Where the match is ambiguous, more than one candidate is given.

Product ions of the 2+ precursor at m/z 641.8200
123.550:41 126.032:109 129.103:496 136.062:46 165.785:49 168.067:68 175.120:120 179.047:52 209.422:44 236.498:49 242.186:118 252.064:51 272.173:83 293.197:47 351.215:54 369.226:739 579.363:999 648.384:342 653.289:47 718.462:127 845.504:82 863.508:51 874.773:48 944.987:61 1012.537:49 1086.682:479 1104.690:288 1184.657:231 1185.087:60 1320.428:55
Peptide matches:
* KLS(ph)KS(ph)PLPPR - 99%
Mods: phosphorylation on S3 and phosphorylation on S5 | Elemental formula: C51H93N15O19P2 | Monoisotopic mass: 1281.6247 Da | Error: +0.6 ppm | Bond coverage: 5 of 9 | Species: Exaiptasia diaphana | Stretches of unproven order: K1-L2, S3-S5, P6-L7
Peak annotations: 175.120 = y1 | 242.186 = b2 | 272.173 = y2 | 351.215 = y3-H2O | 369.226 = y3 | 579.363 = y5 | 648.384 = y6-H3PO4

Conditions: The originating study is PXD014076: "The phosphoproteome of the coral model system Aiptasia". Species sampled: Exaiptasia diaphana. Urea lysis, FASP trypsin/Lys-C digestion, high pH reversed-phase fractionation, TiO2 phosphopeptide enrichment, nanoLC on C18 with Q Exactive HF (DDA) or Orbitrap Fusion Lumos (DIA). Sample conditions: material: whole anemones; extract: TiO2 phosphopeptide enrichment after high pH fractionation. Protein cleavage by trypsin. These are deconvoluted peaks, so an ion of higher charge, the precursor included, can appear at its 1+ m/z.